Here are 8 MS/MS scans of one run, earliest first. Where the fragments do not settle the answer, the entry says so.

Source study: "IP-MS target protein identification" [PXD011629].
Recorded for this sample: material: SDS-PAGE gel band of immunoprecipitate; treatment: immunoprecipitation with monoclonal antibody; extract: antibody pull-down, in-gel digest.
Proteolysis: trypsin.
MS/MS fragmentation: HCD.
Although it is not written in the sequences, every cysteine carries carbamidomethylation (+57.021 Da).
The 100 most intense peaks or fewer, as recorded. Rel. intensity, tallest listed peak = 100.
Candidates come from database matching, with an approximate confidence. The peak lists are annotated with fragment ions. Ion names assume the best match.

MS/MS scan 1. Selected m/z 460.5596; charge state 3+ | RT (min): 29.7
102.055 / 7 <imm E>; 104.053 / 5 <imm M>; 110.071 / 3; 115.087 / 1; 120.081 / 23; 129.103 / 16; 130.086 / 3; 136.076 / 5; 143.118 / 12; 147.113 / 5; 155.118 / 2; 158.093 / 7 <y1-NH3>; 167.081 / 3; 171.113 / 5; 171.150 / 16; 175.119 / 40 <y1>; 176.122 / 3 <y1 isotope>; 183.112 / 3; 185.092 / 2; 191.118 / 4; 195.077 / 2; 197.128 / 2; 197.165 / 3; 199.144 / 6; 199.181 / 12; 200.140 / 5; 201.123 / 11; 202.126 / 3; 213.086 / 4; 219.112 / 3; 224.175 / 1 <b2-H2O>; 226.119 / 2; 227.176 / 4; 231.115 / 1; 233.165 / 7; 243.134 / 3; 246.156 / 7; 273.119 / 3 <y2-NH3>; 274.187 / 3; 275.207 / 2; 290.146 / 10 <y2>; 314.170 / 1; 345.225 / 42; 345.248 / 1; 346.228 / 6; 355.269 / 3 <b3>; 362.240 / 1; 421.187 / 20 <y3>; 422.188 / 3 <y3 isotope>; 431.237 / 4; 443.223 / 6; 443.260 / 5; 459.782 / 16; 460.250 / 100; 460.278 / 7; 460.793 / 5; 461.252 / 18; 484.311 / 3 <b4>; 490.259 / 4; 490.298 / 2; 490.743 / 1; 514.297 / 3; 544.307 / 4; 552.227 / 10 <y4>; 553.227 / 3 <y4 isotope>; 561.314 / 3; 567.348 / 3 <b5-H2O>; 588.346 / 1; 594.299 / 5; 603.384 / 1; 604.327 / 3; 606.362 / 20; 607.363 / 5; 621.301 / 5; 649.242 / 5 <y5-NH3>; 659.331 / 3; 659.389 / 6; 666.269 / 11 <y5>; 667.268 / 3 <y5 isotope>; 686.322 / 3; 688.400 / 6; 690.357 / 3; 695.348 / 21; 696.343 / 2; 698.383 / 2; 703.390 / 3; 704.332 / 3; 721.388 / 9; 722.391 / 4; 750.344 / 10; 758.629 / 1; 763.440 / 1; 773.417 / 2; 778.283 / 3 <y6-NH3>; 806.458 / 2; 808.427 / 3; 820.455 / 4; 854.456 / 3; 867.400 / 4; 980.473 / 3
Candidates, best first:
  KIIETENMMDR [almost certain, 99%]

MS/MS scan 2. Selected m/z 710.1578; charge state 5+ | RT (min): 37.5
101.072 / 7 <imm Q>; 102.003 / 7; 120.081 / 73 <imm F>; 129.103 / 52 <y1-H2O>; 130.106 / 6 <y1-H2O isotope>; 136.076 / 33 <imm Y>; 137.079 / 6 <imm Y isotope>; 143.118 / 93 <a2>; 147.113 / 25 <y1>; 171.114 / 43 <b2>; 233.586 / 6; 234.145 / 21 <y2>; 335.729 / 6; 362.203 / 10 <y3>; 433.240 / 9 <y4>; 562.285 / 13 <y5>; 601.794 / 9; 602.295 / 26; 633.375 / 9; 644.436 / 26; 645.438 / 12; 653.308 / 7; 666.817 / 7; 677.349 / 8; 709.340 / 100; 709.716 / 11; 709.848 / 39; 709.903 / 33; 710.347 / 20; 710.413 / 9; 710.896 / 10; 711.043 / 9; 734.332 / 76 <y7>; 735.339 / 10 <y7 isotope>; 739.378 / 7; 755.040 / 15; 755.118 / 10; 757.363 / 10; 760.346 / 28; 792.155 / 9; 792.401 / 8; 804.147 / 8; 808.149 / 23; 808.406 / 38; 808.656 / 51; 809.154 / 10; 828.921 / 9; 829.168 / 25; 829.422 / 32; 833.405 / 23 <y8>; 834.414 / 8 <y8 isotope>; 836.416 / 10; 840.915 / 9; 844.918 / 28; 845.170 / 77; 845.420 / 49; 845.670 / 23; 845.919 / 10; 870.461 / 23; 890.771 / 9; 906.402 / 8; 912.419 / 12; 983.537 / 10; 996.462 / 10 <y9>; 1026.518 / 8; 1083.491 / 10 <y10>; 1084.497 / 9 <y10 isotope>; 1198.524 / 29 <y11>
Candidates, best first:
  AVFPSIVGRPRHQGVM(ox)VGMGQKDSYVGDEAQSK [about even, 60%]
  AVFPSIVGRPRHQGVMVGM(ox)GQKDSYVGDEAQSK [less likely, 30%]

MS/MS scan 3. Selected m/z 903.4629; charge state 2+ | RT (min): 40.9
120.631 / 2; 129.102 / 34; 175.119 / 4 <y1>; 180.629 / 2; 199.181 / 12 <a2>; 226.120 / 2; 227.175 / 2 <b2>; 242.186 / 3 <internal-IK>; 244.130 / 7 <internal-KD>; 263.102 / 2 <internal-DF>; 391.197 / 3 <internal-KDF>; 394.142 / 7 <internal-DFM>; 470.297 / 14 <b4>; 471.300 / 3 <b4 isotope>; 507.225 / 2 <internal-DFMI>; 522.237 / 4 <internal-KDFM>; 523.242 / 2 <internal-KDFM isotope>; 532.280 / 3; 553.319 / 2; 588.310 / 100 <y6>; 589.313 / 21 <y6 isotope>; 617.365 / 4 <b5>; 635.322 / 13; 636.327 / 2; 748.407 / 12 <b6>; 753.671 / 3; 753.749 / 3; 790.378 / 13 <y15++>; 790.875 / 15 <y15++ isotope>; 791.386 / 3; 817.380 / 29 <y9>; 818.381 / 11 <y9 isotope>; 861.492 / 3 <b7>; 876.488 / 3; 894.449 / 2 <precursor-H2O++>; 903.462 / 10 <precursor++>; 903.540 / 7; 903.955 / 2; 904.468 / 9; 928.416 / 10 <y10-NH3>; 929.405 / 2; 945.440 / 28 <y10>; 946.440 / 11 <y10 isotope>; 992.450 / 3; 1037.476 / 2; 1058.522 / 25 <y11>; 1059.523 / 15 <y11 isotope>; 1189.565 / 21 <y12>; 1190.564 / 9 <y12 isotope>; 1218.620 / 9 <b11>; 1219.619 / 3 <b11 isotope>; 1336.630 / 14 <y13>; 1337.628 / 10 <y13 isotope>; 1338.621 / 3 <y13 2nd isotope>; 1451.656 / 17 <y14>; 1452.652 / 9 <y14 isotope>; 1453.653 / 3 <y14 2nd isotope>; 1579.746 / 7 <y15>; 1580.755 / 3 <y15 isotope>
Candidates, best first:
  IIKDFMIQGGDPTGTGR [almost certain, 99%]

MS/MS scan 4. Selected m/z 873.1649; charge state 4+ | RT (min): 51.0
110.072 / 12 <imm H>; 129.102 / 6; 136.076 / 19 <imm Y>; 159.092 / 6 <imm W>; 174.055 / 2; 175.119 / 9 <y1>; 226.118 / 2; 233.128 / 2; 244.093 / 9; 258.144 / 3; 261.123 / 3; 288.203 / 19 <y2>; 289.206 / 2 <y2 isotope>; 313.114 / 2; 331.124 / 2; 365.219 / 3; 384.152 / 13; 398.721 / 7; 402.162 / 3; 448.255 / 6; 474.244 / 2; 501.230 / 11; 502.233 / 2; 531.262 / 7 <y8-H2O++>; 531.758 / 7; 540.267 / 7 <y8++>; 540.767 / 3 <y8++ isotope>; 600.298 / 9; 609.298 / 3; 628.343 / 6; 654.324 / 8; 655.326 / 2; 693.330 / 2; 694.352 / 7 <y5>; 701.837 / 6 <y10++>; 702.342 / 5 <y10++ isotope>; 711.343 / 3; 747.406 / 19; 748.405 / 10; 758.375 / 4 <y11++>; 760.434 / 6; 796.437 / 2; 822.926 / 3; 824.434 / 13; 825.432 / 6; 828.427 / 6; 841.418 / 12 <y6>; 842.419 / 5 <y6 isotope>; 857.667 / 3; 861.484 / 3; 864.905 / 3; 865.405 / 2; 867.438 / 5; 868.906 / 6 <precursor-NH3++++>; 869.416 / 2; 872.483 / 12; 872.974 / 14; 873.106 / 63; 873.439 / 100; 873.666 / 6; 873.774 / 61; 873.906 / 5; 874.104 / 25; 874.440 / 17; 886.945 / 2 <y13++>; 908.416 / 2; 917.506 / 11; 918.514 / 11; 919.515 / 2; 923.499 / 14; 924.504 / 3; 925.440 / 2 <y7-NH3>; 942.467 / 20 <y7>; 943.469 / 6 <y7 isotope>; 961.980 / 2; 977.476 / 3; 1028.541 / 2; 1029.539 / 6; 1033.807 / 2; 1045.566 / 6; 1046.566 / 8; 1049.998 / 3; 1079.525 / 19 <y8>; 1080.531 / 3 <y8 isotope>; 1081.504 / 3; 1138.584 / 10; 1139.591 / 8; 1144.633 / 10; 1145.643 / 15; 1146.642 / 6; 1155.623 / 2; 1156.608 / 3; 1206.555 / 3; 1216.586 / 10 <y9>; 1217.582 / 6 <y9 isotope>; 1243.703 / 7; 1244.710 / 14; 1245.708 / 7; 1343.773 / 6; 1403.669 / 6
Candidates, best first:
  YLIEHGIVDNWDDM(ox)EKIWHHTFYNELR [highly likely, 90%]

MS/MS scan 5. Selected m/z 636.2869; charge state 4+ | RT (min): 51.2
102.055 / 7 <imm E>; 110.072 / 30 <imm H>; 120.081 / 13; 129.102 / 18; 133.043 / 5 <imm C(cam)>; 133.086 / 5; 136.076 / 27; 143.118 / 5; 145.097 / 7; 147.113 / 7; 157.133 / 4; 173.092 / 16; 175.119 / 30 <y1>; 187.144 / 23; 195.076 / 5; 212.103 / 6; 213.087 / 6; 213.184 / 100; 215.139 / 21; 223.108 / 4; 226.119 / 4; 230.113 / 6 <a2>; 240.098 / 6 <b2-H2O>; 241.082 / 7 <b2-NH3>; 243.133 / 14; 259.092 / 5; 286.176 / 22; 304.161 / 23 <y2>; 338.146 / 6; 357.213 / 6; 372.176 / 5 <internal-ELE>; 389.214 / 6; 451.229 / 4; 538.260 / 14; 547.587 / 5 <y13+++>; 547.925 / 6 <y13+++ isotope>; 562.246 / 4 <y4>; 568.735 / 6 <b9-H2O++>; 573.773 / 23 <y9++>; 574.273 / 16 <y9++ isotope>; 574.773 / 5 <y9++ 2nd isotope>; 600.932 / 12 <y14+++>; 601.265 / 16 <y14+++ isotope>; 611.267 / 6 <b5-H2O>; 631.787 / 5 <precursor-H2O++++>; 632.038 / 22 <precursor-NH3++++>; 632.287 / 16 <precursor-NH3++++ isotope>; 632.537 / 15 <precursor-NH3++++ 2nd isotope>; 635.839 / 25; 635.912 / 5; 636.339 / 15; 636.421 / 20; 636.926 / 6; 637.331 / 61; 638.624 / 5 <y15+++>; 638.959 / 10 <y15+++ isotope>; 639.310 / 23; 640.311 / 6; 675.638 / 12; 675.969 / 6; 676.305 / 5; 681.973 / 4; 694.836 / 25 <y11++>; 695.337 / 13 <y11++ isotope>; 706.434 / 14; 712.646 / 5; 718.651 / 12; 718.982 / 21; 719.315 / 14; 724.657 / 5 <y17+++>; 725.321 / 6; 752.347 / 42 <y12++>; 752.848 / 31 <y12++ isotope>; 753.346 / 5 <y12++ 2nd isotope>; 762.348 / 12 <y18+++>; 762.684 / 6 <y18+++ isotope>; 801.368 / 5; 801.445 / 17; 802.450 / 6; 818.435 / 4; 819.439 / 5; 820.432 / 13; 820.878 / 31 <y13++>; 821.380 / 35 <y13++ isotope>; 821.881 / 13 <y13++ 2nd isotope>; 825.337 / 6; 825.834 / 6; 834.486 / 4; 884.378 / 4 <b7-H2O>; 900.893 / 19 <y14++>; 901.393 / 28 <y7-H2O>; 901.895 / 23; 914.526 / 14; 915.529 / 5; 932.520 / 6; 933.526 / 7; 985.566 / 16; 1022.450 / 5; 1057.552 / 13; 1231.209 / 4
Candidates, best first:
  QELEEICHDLEARVEEEEER [almost certain, 99%]

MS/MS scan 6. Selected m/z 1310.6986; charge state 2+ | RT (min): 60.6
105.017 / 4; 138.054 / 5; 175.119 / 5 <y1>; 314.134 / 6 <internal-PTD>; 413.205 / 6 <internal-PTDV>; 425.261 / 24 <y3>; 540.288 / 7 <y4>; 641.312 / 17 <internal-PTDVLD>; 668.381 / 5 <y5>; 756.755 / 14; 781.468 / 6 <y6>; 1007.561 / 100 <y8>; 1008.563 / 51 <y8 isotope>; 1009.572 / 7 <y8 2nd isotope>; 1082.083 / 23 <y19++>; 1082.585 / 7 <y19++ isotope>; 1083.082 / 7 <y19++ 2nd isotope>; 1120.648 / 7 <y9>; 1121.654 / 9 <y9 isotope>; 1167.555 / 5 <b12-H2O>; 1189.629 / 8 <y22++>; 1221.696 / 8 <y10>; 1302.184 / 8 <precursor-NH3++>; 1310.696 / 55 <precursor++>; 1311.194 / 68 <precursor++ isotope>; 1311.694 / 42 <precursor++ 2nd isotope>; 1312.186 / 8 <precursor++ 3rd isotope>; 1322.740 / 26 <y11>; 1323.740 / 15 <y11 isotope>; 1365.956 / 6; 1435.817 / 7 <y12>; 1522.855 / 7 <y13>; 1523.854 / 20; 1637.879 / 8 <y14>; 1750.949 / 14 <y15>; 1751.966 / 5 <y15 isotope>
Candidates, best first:
  LEGSAPTDVLDSLTTIPELKDHLR [almost certain, 99%]

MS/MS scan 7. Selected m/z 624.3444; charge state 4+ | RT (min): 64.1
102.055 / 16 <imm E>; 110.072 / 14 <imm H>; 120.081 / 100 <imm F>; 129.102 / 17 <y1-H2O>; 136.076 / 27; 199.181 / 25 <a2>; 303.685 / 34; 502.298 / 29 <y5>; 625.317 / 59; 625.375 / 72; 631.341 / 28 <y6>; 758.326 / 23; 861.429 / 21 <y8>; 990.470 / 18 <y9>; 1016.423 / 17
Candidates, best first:
  ILAAILHLGNIEFVETEEGGLQK [about even, 60%]
  another sequence or form [about even, 40%]

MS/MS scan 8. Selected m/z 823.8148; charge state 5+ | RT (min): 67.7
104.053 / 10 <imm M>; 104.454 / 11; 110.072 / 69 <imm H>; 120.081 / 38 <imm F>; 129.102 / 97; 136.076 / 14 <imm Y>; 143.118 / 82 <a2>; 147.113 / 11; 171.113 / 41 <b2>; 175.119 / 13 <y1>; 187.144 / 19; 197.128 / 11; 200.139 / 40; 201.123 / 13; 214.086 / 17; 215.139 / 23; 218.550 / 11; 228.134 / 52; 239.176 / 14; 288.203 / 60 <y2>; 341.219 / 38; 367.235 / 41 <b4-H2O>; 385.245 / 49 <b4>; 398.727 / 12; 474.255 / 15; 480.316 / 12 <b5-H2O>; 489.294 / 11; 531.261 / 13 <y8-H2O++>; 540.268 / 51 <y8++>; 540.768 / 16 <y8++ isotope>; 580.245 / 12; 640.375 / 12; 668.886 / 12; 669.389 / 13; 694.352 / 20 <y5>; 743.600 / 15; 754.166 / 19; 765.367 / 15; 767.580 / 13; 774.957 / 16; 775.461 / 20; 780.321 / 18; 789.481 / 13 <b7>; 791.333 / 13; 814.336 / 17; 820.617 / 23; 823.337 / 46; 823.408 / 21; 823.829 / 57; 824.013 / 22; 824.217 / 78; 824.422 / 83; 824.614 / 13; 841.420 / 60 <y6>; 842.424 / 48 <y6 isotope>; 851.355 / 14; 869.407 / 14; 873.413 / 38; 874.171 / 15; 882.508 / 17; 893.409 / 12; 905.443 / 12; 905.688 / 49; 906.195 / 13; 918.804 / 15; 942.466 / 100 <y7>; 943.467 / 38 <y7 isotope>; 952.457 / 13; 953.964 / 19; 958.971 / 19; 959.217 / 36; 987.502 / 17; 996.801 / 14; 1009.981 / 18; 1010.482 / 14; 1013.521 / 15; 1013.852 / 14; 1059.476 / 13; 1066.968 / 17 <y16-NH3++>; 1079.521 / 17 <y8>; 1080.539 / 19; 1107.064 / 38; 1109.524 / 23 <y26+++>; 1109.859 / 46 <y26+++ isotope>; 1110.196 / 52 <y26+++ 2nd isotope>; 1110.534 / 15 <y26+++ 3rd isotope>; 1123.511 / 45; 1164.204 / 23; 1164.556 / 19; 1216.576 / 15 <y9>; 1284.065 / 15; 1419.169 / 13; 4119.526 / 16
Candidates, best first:
  GILTLKYLIEHGIVDNWDDM(ox)EKIWHHTFYNELR [more likely than not, 70%]
  GILTLKYLIEHGIVDNW(ox)DDMEKIWHHTFYNELR [less likely, 15%]
  another sequence or form [less likely, 15%]